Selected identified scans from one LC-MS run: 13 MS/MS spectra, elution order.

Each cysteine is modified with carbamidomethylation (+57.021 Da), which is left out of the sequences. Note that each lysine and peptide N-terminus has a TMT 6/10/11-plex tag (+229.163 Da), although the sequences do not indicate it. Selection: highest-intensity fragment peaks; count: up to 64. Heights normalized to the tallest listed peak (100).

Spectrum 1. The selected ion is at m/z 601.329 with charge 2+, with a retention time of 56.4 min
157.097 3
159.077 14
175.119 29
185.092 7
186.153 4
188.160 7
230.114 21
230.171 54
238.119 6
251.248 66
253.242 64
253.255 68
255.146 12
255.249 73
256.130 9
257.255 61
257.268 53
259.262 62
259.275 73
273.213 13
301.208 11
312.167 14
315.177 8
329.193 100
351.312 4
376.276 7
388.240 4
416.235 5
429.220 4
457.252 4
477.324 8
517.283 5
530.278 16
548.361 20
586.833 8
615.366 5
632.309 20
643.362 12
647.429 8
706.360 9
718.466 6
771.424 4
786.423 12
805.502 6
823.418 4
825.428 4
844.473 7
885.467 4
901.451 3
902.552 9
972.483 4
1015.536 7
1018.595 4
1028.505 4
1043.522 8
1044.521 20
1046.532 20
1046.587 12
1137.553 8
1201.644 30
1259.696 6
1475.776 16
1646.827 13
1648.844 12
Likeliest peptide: ADNLQNAAR (confidence 0.90)
Monoisotopic mass: 1200.6414 Da
Assigned peaks: 175.119 -> y1, 786.423 -> y7, 901.451 -> y8, 301.208 -> b1, 416.235 -> b2, 530.278 -> b3, 643.362 -> b4, 771.424 -> b5, 885.467 -> b6, 273.213 -> a1, 388.240 -> a2, 615.366 -> a4, 1201.644 -> precursor, 230.171 -> cleaved tag
Probable co-eluting peptide: ASEDGKVNTDGPR, charge 3, m/z 601.99; its peaks: 329.193 -> y3, 517.283 -> b3, 632.309 -> b4, 1046.587 -> b6, 1259.696 -> b8, 1475.776 -> b10

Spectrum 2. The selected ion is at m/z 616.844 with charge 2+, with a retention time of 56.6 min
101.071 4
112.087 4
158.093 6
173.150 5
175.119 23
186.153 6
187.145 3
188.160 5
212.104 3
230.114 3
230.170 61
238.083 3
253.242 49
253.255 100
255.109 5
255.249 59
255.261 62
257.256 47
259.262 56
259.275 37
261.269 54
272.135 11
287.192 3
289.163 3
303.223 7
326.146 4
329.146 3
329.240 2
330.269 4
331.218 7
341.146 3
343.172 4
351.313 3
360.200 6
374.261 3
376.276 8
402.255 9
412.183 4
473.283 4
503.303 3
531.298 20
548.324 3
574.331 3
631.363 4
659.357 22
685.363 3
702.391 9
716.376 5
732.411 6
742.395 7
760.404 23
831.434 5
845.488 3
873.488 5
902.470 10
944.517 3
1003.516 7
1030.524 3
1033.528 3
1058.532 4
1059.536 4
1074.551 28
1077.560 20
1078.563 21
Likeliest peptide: TAEQTLANR (confidence 0.99)
Monoisotopic mass: 1231.6724 Da
Assigned peaks: 175.119 -> y1, 289.163 -> y2, 360.200 -> y3, 473.283 -> y4, 574.331 -> y5, 702.391 -> y6, 831.434 -> y7, 902.470 -> y8, 331.218 -> b1, 402.255 -> b2, 531.298 -> b3, 659.357 -> b4, 760.404 -> b5, 873.488 -> b6, 158.093 -> y1-NH3, 272.135 -> y2-NH3, 343.172 -> y3-NH3, 685.363 -> y6-NH3, 742.395 -> b5-H2O, 303.223 -> a1, 374.261 -> a2, 503.303 -> a3, 631.363 -> a4, 732.411 -> a5, 845.488 -> a6, 329.146 -> int AEQ, 101.071 -> Imm-Q, 112.087 -> Imm-R-NH3, 230.170 -> cleaved tag

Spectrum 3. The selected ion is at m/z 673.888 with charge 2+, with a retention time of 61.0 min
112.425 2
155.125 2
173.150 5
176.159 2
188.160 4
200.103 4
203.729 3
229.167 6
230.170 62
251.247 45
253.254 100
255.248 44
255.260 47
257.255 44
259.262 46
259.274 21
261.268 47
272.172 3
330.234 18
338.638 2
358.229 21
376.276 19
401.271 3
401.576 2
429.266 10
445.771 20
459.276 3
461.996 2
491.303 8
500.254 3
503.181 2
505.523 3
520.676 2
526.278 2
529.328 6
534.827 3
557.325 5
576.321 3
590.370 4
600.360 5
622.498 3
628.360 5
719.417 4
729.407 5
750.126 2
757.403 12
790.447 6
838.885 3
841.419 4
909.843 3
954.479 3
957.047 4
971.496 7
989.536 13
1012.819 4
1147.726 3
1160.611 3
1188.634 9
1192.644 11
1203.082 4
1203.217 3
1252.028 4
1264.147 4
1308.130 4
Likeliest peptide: QAQAEVDK (confidence 0.99)
Monoisotopic mass: 1345.7607 Da
Assigned peaks: 376.276 -> y1, 491.303 -> y2, 590.370 -> y3, 719.417 -> y4, 790.447 -> y5, 989.536 -> y7, 358.229 -> b1, 429.266 -> b2, 557.325 -> b3, 628.360 -> b4, 757.403 -> b5, 971.496 -> b7, 954.479 -> b7-NH3, 330.234 -> a1, 401.271 -> a2, 529.328 -> a3, 729.407 -> a5, 230.170 -> cleaved tag

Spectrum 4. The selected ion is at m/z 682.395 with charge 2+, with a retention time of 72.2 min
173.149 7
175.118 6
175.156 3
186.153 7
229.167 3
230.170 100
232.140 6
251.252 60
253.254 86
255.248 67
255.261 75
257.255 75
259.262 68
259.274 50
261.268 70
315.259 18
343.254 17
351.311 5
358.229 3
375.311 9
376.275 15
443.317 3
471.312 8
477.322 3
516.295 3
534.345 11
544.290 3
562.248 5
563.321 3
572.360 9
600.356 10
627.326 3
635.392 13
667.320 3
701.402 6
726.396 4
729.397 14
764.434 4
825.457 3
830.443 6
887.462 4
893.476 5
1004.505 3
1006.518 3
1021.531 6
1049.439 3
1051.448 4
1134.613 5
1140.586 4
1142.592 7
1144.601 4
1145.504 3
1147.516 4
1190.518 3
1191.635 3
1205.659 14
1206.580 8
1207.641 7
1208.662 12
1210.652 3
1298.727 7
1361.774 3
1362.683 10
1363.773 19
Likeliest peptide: LQEETGTK (confidence 0.90)
Monoisotopic mass: 1362.7760 Da
Assigned peaks: 376.275 -> y1, 477.322 -> y2, 534.345 -> y3, 635.392 -> y4, 764.434 -> y5, 893.476 -> y6, 1021.531 -> y7, 343.254 -> b1, 471.312 -> b2, 600.356 -> b3, 729.397 -> b4, 830.443 -> b5, 887.462 -> b6, 1004.505 -> y7-NH3, 315.259 -> a1, 443.317 -> a2, 572.360 -> a3, 701.402 -> a4, 1363.773 -> precursor, 230.170 -> cleaved tag

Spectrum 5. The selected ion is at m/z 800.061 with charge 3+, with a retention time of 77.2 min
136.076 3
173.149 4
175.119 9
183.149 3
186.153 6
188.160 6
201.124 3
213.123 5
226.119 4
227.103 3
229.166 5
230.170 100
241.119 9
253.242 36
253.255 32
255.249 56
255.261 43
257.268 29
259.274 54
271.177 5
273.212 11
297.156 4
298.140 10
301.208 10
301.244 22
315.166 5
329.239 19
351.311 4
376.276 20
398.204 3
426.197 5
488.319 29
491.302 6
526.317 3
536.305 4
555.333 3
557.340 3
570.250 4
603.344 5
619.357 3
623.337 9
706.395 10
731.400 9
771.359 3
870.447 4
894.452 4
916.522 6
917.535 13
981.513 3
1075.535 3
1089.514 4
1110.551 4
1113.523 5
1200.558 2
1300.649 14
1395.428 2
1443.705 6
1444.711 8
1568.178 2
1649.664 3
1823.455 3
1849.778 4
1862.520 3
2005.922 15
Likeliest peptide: VPEATRDEM[+15.9949]ETAAESCK (confidence 0.90)
Monoisotopic mass: 2397.1558 Da
Assigned peaks: 376.276 -> y1, 536.305 -> y2, 623.337 -> y3, 894.452 -> y6, 329.239 -> b1, 555.333 -> b3, 2005.922 -> y16-CH4SO, 981.513 -> b7-NH3, 1110.551 -> b8-NH3, 301.244 -> a1, 230.170 -> cleaved tag

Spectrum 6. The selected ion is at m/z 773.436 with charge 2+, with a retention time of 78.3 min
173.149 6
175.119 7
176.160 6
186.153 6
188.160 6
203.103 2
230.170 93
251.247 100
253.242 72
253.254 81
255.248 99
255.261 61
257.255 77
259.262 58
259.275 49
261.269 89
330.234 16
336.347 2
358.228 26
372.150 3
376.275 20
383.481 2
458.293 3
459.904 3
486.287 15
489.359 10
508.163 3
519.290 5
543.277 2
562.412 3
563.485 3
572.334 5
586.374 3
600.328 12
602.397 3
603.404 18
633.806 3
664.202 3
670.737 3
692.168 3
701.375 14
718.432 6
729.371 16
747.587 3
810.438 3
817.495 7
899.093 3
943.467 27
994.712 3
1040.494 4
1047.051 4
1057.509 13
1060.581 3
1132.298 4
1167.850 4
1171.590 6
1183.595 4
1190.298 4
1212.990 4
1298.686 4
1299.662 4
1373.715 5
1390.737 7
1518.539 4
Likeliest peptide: QQNEVDNLK (confidence 0.99)
Monoisotopic mass: 1544.8564 Da
Assigned peaks: 376.275 -> y1, 489.359 -> y2, 603.404 -> y3, 718.432 -> y4, 817.495 -> y5, 1060.581 -> y7, 358.228 -> b1, 486.287 -> b2, 600.328 -> b3, 729.371 -> b4, 943.467 -> b6, 1057.509 -> b7, 586.374 -> y3-NH3, 330.234 -> a1, 458.293 -> a2, 572.334 -> a3, 701.375 -> a4, 230.170 -> cleaved tag

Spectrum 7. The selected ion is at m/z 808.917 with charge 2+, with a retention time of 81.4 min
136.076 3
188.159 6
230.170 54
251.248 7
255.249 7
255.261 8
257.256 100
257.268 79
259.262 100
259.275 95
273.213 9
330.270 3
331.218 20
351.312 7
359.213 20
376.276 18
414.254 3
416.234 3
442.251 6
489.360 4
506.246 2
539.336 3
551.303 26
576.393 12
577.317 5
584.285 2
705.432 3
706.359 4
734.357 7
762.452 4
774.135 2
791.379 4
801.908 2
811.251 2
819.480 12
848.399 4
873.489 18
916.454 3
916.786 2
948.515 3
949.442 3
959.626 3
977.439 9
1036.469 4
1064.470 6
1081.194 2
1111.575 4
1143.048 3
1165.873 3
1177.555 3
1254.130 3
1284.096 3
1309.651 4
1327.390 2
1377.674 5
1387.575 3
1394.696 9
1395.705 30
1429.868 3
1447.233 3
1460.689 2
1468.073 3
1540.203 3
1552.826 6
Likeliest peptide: EM[+15.9949]YEGGESIK (confidence 0.90)
Monoisotopic mass: 1615.8169 Da
Assigned peaks: 376.276 -> y1, 489.360 -> y2, 576.393 -> y3, 705.432 -> y4, 762.452 -> y5, 819.480 -> y6, 948.515 -> y7, 1111.575 -> y8, 359.213 -> b1, 506.246 -> b2, 442.251 -> b2-CH4SO, 734.357 -> b4-CH4SO, 791.379 -> b5-CH4SO, 848.399 -> b6-CH4SO, 977.439 -> b7-CH4SO, 1064.470 -> b8-CH4SO, 1177.555 -> b9-CH4SO, 331.218 -> a1, 136.076 -> Imm-Y, 230.170 -> cleaved tag

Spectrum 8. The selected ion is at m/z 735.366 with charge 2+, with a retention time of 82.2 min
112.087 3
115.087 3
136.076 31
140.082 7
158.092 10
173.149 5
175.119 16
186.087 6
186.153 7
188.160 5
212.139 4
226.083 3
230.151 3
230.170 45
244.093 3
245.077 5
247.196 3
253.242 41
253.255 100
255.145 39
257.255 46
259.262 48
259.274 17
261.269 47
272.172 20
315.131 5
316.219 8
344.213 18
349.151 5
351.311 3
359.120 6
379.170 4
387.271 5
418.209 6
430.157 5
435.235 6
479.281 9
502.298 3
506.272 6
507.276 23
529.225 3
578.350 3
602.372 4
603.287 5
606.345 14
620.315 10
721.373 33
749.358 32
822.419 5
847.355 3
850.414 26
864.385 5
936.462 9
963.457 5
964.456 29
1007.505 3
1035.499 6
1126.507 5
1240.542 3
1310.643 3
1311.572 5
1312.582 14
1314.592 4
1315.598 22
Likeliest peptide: NYVDENAYPR (confidence 0.99)
Monoisotopic mass: 1468.7149 Da
Assigned peaks: 175.119 -> y1, 272.172 -> y2, 435.235 -> y3, 506.272 -> y4, 620.315 -> y5, 749.358 -> y6, 864.385 -> y7, 963.457 -> y8, 1126.507 -> y9, 344.213 -> b1, 507.276 -> b2, 606.345 -> b3, 721.373 -> b4, 850.414 -> b5, 964.456 -> b6, 1035.499 -> b7, 158.092 -> y1-NH3, 255.145 -> y2-NH3, 418.209 -> y3-NH3, 603.287 -> y5-NH3, 847.355 -> y7-NH3, 316.219 -> a1, 479.281 -> a2, 578.350 -> a3, 822.419 -> a5, 936.462 -> a6, 1007.505 -> a7, 186.087 -> int NA, 226.083 -> int EN-H2O, 244.093 -> int EN, 245.077 -> int DE, 315.131 -> int ENA, 349.151 -> int NAY, 359.120 -> int DEN, 430.157 -> int DENA, 112.087 -> Imm-R-NH3, 136.076 -> Imm-Y, 230.170 -> cleaved tag

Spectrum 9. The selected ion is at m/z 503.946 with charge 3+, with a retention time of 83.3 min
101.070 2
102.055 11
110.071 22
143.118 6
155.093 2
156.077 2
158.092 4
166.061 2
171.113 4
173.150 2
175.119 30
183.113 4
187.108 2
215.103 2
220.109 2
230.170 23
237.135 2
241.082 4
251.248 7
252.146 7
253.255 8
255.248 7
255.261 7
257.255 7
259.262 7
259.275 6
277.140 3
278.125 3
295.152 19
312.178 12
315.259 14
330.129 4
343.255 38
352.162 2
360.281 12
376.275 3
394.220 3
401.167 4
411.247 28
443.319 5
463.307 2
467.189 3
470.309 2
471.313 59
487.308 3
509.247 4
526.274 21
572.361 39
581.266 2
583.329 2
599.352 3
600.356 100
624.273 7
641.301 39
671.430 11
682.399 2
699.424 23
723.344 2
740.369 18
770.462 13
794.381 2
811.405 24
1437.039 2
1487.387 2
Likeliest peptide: IQEVAVDDVHR (confidence 0.99)
Monoisotopic mass: 1508.8150 Da
Assigned peaks: 175.119 -> y1, 312.178 -> y2, 411.247 -> y3, 526.274 -> y4, 641.301 -> y5, 740.369 -> y6, 811.405 -> y7, 343.255 -> b1, 471.313 -> b2, 600.356 -> b3, 699.424 -> b4, 770.462 -> b5, 158.092 -> y1-NH3, 295.152 -> y2-NH3, 394.220 -> y3-NH3, 509.247 -> y4-NH3, 624.273 -> y5-NH3, 723.344 -> y6-NH3, 794.381 -> y7-NH3, 583.329 -> b3-NH3, 682.399 -> b4-NH3, 315.259 -> a1, 443.319 -> a2, 572.361 -> a3, 671.430 -> a4, 143.118 -> int VA-CO, 171.113 -> int VA, 187.108 -> int VD-CO, 215.103 -> int VD, 237.135 -> int VH, 330.129 -> int VDD, 352.162 -> int DVH, 401.167 -> int AVDD, 467.189 -> int DDVH, 101.070 -> Imm-Q, 102.055 -> Imm-E, 110.071 -> Imm-H, 230.170 -> cleaved tag

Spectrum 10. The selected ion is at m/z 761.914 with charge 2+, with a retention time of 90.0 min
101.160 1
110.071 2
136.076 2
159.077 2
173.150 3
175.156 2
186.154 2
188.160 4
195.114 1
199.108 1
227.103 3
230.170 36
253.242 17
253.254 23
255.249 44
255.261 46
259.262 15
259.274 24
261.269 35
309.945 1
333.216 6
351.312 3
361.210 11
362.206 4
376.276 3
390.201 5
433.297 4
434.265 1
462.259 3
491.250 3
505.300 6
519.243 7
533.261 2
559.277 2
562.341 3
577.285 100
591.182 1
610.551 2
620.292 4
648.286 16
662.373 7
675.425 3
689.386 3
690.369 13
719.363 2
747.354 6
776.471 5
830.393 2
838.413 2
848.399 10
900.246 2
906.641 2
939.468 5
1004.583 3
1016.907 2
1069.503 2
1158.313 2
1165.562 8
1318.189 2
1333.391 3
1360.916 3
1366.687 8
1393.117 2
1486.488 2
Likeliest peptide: CEEVTIEGK (confidence 0.90)
Monoisotopic mass: 1521.8114 Da
Assigned peaks: 376.276 -> y1, 433.297 -> y2, 562.341 -> y3, 675.425 -> y4, 776.471 -> y5, 1004.583 -> y7, 390.201 -> b1, 519.243 -> b2, 648.286 -> b3, 747.354 -> b4, 848.399 -> b5, 830.393 -> b5-H2O, 362.206 -> a1, 491.250 -> a2, 620.292 -> a3, 719.363 -> a4, 230.170 -> cleaved tag

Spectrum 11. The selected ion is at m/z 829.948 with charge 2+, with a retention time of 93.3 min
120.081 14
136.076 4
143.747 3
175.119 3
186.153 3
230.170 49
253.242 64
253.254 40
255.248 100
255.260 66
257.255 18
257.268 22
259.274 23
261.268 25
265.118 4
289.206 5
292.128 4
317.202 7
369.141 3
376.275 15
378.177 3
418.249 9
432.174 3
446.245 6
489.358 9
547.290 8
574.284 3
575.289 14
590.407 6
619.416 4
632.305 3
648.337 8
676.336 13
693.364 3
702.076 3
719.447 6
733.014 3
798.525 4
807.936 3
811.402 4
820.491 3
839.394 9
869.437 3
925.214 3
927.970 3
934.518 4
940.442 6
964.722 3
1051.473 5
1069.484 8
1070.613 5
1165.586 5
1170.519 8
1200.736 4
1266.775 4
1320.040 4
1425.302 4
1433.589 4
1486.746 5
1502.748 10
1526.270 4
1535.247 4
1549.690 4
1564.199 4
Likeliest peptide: SEETYTETLK (confidence 0.99)
Monoisotopic mass: 1657.8816 Da
Assigned peaks: 376.275 -> y1, 489.358 -> y2, 590.407 -> y3, 719.447 -> y4, 820.491 -> y5, 317.202 -> b1, 446.245 -> b2, 575.289 -> b3, 676.336 -> b4, 839.394 -> b5, 940.442 -> b6, 1069.484 -> b7, 1170.519 -> b8, 1051.473 -> b7-H2O, 289.206 -> a1, 418.249 -> a2, 547.290 -> a3, 648.337 -> a4, 811.402 -> a5, 136.076 -> Imm-Y, 230.170 -> cleaved tag

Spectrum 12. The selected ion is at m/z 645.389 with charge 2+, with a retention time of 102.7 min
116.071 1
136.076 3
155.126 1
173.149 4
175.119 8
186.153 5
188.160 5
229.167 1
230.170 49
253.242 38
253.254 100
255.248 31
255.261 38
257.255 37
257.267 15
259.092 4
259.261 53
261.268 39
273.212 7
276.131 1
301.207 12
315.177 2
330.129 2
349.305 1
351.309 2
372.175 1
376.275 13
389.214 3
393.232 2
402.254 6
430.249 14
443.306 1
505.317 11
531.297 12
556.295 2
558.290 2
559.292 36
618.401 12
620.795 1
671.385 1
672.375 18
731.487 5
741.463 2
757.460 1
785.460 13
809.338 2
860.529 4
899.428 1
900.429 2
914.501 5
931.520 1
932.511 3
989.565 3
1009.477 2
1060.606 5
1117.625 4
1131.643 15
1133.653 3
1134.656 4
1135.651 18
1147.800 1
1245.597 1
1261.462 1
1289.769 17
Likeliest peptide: AEEILEK (confidence 0.95)
Monoisotopic mass: 1288.7644 Da
Assigned peaks: 376.275 -> y1, 505.317 -> y2, 618.401 -> y3, 731.487 -> y4, 860.529 -> y5, 989.565 -> y6, 301.207 -> b1, 430.249 -> b2, 559.292 -> b3, 672.375 -> b4, 785.460 -> b5, 914.501 -> b6, 273.212 -> a1, 402.254 -> a2, 531.297 -> a3, 757.460 -> a5, 1289.769 -> precursor, 372.175 -> int EEI, 230.170 -> cleaved tag

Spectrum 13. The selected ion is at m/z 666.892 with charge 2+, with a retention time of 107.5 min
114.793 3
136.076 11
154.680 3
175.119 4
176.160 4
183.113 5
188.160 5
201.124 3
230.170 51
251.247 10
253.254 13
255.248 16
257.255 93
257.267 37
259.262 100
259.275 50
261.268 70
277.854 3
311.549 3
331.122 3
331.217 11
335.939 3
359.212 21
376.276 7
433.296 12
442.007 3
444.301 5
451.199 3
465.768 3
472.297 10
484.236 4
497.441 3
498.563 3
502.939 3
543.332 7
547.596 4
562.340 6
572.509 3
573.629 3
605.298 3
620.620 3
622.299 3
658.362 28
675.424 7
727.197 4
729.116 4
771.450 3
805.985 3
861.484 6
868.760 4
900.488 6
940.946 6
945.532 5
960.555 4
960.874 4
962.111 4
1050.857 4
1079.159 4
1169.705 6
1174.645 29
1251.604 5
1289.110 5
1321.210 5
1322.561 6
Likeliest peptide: ELADLEGK (confidence 0.99)
Monoisotopic mass: 1331.7702 Da
Assigned peaks: 376.276 -> y1, 433.296 -> y2, 562.340 -> y3, 675.424 -> y4, 861.484 -> y6, 359.212 -> b1, 472.297 -> b2, 543.332 -> b3, 658.362 -> b4, 771.450 -> b5, 900.488 -> b6, 331.217 -> a1, 444.301 -> a2, 230.170 -> cleaved tag

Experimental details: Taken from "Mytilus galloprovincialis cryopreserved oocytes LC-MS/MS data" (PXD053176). This sample is of Mytilus galloprovincialis origin. The proteins underwent trypsin digestion. Run on LTQ Orbitrap Elite.